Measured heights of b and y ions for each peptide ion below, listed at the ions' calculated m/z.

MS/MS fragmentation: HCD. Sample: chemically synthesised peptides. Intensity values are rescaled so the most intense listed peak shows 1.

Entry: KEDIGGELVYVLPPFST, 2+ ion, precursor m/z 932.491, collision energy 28
207.098/0.01 [y_2]
451.219/0.07 [y_4]
486.256/0.02 [b_4]
548.271/1.00 [y_5]
552.782/0.01 [b_10^2]
602.316/0.02 [b_11^2]
661.356/0.07 [y_6]
729.341/0.02 [b_7]
842.425/0.03 [b_8]
923.487/0.02 [y_8]
941.494/0.10 [b_9]
1104.557/0.06 [b_10]
1203.626/0.11 [b_11]
1316.710/0.26 [b_12]
1413.762/0.01 [b_13]

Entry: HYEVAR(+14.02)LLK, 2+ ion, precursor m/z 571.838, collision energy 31
147.113/0.04 [y_1]
301.130/0.76 [b_2]
385.701/0.04 [b_6^2]
430.172/0.05 [b_3]
442.243/0.06 [b_7^2]
498.785/0.30 [b_8^2]
503.308/0.14 [y_8^2]
529.241/0.03 [b_4]
614.435/0.12 [y_5]
713.503/0.21 [y_6]
842.546/1.00 [y_7]
1005.609/0.85 [y_8]

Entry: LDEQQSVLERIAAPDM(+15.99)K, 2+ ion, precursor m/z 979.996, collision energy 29
229.118/0.07 [b_2]
294.148/0.81 [y_2]
358.161/0.06 [b_3]
486.219/0.08 [b_4]
506.228/1.00 [y_4]
577.265/0.35 [y_5]
648.302/0.09 [y_6]
865.941/0.24 [y_15^2]
917.487/0.07 [y_8]
923.454/0.07 [y_16^2]
1046.530/0.07 [y_9]
1159.614/0.18 [y_10]
1311.690/0.06 [b_11]
1345.714/0.18 [y_12]
1382.727/0.27 [b_12]
1453.765/0.70 [b_13]
1665.844/0.19 [b_15]